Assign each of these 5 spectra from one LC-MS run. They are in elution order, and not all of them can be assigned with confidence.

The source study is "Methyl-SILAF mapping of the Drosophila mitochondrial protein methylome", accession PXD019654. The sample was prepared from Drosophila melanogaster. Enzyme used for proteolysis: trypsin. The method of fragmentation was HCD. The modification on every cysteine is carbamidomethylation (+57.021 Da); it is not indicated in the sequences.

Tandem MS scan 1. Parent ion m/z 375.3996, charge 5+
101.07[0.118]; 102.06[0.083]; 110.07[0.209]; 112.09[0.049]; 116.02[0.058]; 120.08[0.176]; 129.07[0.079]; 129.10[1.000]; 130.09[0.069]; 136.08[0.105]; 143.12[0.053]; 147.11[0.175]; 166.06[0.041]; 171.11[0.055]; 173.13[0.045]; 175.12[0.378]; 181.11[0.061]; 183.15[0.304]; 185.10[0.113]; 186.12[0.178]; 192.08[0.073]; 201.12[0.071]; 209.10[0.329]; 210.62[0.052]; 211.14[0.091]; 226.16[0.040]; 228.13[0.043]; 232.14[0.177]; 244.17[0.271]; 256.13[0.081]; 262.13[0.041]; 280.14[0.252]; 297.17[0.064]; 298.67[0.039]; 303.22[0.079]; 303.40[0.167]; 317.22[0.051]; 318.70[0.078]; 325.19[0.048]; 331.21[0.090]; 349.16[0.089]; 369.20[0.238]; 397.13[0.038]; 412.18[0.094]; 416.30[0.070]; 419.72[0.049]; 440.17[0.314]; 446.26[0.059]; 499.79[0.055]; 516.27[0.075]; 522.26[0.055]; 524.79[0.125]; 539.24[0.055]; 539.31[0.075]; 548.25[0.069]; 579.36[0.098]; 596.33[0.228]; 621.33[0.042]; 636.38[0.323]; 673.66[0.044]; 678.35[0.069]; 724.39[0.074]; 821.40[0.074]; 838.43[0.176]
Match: AHACVTGKPINQGGIHGR
Confidence in the match: high, 99%
Monoisotopic mass: 1871.9537 Da | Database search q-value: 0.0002 | Peptide ends: one end was not made by the enzyme
Annotation:
101.07[0.118] = Q immonium; 102.06[0.083] = none; 110.07[0.209] = H immonium; 112.09[0.049] = R-NH3 immonium; 116.02[0.058] = none; 120.08[0.176] = none; 129.07[0.079] = none; 129.10[1.000] = none; 130.09[0.069] = none; 136.08[0.105] = none; 143.12[0.053] = none; 147.11[0.175] = none; 166.06[0.041] = none; 171.11[0.055] = none; 173.13[0.045] = none; 175.12[0.378] = y1; 181.11[0.061] = a2; 183.15[0.304] = none; 185.10[0.113] = y3++; 186.12[0.178] = none; 192.08[0.073] = none; 201.12[0.071] = none; 209.10[0.329] = b2; 210.62[0.052] = none; 211.14[0.091] = none; 226.16[0.040] = none; 228.13[0.043] = GGI internal; 232.14[0.177] = y2; 244.17[0.271] = none; 256.13[0.081] = none; 262.13[0.041] = b3-H2O; 280.14[0.252] = b3; 297.17[0.064] = none; 298.67[0.039] = y6++; 303.22[0.079] = none; 303.40[0.167] = none; 317.22[0.051] = none; 318.70[0.078] = none; 325.19[0.048] = PIN internal; 331.21[0.090] = none; 349.16[0.089] = b7++; 369.20[0.238] = y3; 397.13[0.038] = none; 412.18[0.094] = a4; 416.30[0.070] = none; 419.72[0.049] = y8++; 440.17[0.314] = b4; 446.26[0.059] = none; 499.79[0.055] = none; 516.27[0.075] = y10-NH3++; 522.26[0.055] = none; 524.79[0.125] = y10++; 539.24[0.055] = b5; 539.31[0.075] = y5; 548.25[0.069] = none; 579.36[0.098] = none; 596.33[0.228] = y6; 621.33[0.042] = none; 636.38[0.323] = none; 673.66[0.044] = none; 678.35[0.069] = none; 724.39[0.074] = y7; 821.40[0.074] = none; 838.43[0.176] = y8

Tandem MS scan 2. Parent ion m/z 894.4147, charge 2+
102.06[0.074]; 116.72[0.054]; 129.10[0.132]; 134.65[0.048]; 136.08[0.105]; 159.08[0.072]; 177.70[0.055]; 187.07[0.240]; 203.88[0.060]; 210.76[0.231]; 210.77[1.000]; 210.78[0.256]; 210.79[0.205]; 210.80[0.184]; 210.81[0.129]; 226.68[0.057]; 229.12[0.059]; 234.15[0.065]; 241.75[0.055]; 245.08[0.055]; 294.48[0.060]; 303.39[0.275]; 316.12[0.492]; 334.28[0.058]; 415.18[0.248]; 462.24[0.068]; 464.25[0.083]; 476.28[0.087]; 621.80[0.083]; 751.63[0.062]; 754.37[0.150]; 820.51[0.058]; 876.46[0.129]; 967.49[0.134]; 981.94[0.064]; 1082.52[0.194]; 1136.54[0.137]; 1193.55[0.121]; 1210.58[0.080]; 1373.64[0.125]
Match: ADEVYQDNVYDKNSK
Confidence in the match: high, 99%
Monoisotopic mass: 1786.8010 Da | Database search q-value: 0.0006 | Peptide ends: one end was not made by the enzyme
Annotation:
102.06[0.074] = E immonium; 116.72[0.054] = none; 129.10[0.132] = y1-H2O; 134.65[0.048] = none; 136.08[0.105] = Y immonium; 159.08[0.072] = a2; 177.70[0.055] = none; 187.07[0.240] = b2; 203.88[0.060] = none; 210.76[0.231] = none; 210.77[1.000] = none; 210.78[0.256] = none; 210.79[0.205] = none; 210.80[0.184] = none; 210.81[0.129] = none; 226.68[0.057] = none; 229.12[0.059] = none; 234.15[0.065] = y2; 241.75[0.055] = none; 245.08[0.055] = none; 294.48[0.060] = none; 303.39[0.275] = none; 316.12[0.492] = b3; 334.28[0.058] = none; 415.18[0.248] = b4; 462.24[0.068] = none; 464.25[0.083] = none; 476.28[0.087] = y4; 621.80[0.083] = none; 751.63[0.062] = none; 754.37[0.150] = y6; 820.51[0.058] = none; 876.46[0.129] = none; 967.49[0.134] = y8; 981.94[0.064] = none; 1082.52[0.194] = y9; 1136.54[0.137] = none; 1193.55[0.121] = y10-NH3; 1210.58[0.080] = y10; 1373.64[0.125] = y11

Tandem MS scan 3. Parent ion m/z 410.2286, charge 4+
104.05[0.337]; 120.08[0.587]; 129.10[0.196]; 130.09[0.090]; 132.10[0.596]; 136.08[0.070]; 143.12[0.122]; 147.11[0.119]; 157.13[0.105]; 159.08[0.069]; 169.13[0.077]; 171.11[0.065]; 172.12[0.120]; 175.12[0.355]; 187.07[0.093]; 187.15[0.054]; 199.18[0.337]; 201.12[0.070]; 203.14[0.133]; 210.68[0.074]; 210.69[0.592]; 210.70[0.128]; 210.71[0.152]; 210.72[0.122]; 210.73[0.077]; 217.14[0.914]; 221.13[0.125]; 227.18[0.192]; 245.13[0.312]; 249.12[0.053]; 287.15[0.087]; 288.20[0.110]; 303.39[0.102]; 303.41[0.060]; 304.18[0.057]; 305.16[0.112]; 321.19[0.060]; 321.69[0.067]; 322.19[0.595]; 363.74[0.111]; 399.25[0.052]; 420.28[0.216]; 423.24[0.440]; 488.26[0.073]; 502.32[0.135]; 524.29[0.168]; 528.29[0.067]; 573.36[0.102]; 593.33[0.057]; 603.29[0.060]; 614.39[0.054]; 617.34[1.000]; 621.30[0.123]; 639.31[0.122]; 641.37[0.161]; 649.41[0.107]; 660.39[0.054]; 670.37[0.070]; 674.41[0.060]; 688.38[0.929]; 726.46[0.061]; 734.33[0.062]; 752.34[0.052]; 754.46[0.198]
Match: NRKELLLMDTTFR as its M+1 isotope
Confidence in the match: high, 99%
Monoisotopic mass: 1635.8767 Da | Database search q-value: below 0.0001
Annotation:
104.05[0.337] = M immonium; 120.08[0.587] = F immonium; 129.10[0.196] = none; 130.09[0.090] = none; 132.10[0.596] = none; 136.08[0.070] = none; 143.12[0.122] = none; 147.11[0.119] = none; 157.13[0.105] = none; 159.08[0.069] = none; 169.13[0.077] = none; 171.11[0.065] = none; 172.12[0.120] = none; 175.12[0.355] = y1; 187.07[0.093] = none; 187.15[0.054] = none; 199.18[0.337] = none; 201.12[0.070] = none; 203.14[0.133] = none; 210.68[0.074] = none; 210.69[0.592] = none; 210.70[0.128] = none; 210.71[0.152] = none; 210.72[0.122] = none; 210.73[0.077] = none; 217.14[0.914] = none; 221.13[0.125] = none; 227.18[0.192] = none; 245.13[0.312] = none; 249.12[0.053] = none; 287.15[0.087] = none; 288.20[0.110] = none; 303.39[0.102] = none; 303.41[0.060] = none; 304.18[0.057] = y2-H2O; 305.16[0.112] = y2-NH3; 321.19[0.060] = b5++; 321.69[0.067] = b5++ 13C; 322.19[0.595] = y2; 363.74[0.111] = none; 399.25[0.052] = b3; 420.28[0.216] = none; 423.24[0.440] = y3; 488.26[0.073] = b12+++; 502.32[0.135] = none; 524.29[0.168] = y4; 528.29[0.067] = b4; 573.36[0.102] = none; 593.33[0.057] = none; 603.29[0.060] = none; 614.39[0.054] = none; 617.34[1.000] = none; 621.30[0.123] = y5-H2O; 639.31[0.122] = y5; 641.37[0.161] = b5; 649.41[0.107] = none; 660.39[0.054] = none; 670.37[0.070] = none; 674.41[0.060] = none; 688.38[0.929] = none; 726.46[0.061] = a6; 734.33[0.062] = none; 752.34[0.052] = y6-H2O; 754.46[0.198] = b6

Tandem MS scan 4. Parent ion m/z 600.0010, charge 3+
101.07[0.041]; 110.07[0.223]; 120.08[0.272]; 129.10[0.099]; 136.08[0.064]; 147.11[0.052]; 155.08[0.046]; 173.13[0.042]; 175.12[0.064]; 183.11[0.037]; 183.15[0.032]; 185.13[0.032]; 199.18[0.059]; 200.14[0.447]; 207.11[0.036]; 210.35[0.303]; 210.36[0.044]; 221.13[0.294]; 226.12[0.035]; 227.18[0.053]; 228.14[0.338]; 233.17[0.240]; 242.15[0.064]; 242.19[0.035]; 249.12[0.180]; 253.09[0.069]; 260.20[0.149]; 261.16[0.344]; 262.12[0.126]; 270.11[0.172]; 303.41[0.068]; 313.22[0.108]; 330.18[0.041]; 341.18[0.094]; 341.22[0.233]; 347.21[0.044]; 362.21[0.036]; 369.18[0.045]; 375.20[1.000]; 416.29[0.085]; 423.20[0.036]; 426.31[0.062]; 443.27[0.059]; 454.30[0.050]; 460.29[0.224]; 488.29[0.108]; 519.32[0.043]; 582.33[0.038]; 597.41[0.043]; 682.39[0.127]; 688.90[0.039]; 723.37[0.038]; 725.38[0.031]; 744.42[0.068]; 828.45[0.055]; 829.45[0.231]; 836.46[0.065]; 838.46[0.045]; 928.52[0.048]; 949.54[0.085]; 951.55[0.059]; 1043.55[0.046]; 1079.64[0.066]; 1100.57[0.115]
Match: HDVAPQAPTHFLVIPR
Confidence in the match: very low, 30%
Other candidates: ISITRDTSKNQFFLK (very low, 15%)
Annotation (best match):
101.07[0.041] = Q immonium; 110.07[0.223] = H immonium; 120.08[0.272] = F immonium; 129.10[0.099] = none; 136.08[0.064] = none; 147.11[0.052] = none; 155.08[0.046] = none; 173.13[0.042] = none; 175.12[0.064] = y1; 183.11[0.037] = none; 183.15[0.032] = none; 185.13[0.032] = none; 199.18[0.059] = none; 200.14[0.447] = none; 207.11[0.036] = none; 210.35[0.303] = none; 210.36[0.044] = none; 221.13[0.294] = none; 226.12[0.035] = none; 227.18[0.053] = none; 228.14[0.338] = none; 233.17[0.240] = none; 242.15[0.064] = none; 242.19[0.035] = none; 249.12[0.180] = none; 253.09[0.069] = b2; 260.20[0.149] = none; 261.16[0.344] = none; 262.12[0.126] = none; 270.11[0.172] = none; 303.41[0.068] = none; 313.22[0.108] = none; 330.18[0.041] = none; 341.18[0.094] = none; 341.22[0.233] = none; 347.21[0.044] = none; 362.21[0.036] = none; 369.18[0.045] = none; 375.20[1.000] = none; 416.29[0.085] = none; 423.20[0.036] = b4; 426.31[0.062] = none; 443.27[0.059] = none; 454.30[0.050] = none; 460.29[0.224] = none; 488.29[0.108] = none; 519.32[0.043] = none; 582.33[0.038] = none; 597.41[0.043] = y5; 682.39[0.127] = none; 688.90[0.039] = none; 723.37[0.038] = none; 725.38[0.031] = none; 744.42[0.068] = none; 828.45[0.055] = none; 829.45[0.231] = none; 836.46[0.065] = none; 838.46[0.045] = none; 928.52[0.048] = none; 949.54[0.085] = none; 951.55[0.059] = none; 1043.55[0.046] = none; 1079.64[0.066] = y9; 1100.57[0.115] = none

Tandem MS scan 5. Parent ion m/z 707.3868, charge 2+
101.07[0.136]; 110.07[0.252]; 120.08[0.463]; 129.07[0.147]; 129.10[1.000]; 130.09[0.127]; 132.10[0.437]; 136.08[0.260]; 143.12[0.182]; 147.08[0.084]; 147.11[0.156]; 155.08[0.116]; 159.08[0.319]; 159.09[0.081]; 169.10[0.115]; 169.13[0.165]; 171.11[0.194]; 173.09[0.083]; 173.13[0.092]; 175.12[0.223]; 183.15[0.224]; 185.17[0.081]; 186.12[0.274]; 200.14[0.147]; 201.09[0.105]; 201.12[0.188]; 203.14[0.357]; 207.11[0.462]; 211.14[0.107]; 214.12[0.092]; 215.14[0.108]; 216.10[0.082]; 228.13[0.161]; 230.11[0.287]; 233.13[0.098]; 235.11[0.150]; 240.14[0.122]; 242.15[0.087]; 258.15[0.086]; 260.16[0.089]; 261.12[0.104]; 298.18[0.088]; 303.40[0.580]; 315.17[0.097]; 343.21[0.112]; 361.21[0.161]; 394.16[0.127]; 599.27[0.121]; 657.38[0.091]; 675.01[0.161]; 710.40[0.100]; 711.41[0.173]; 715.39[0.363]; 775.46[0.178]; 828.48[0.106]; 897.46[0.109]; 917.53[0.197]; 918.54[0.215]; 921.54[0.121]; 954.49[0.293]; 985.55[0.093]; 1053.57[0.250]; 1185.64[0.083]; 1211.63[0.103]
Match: GKPVTADDLGVTGAL
Confidence in the match: high, 99%
Monoisotopic mass: 1412.7511 Da | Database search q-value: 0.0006 | Peptide ends: one end was not made by the enzyme
Annotation:
101.07[0.136] = none; 110.07[0.252] = none; 120.08[0.463] = none; 129.07[0.147] = none; 129.10[1.000] = none; 130.09[0.127] = none; 132.10[0.437] = y1; 136.08[0.260] = none; 143.12[0.182] = none; 147.08[0.084] = none; 147.11[0.156] = none; 155.08[0.116] = none; 159.08[0.319] = none; 159.09[0.081] = none; 169.10[0.115] = b2-NH3; 169.13[0.165] = none; 171.11[0.194] = none; 173.09[0.083] = none; 173.13[0.092] = none; 175.12[0.223] = none; 183.15[0.224] = none; 185.17[0.081] = none; 186.12[0.274] = b2; 200.14[0.147] = none; 201.09[0.105] = none; 201.12[0.188] = none; 203.14[0.357] = y2; 207.11[0.462] = none; 211.14[0.107] = none; 214.12[0.092] = none; 215.14[0.108] = none; 216.10[0.082] = none; 228.13[0.161] = none; 230.11[0.287] = none; 233.13[0.098] = none; 235.11[0.150] = none; 240.14[0.122] = none; 242.15[0.087] = y3-H2O; 258.15[0.086] = none; 260.16[0.089] = y3; 261.12[0.104] = none; 298.18[0.088] = none; 303.40[0.580] = none; 315.17[0.097] = none; 343.21[0.112] = none; 361.21[0.161] = y4; 394.16[0.127] = none; 599.27[0.121] = none; 657.38[0.091] = none; 675.01[0.161] = none; 710.40[0.100] = none; 711.41[0.173] = none; 715.39[0.363] = none; 775.46[0.178] = none; 828.48[0.106] = none; 897.46[0.109] = none; 917.53[0.197] = none; 918.54[0.215] = none; 921.54[0.121] = none; 954.49[0.293] = b10; 985.55[0.093] = none; 1053.57[0.250] = b11; 1185.64[0.083] = none; 1211.63[0.103] = b13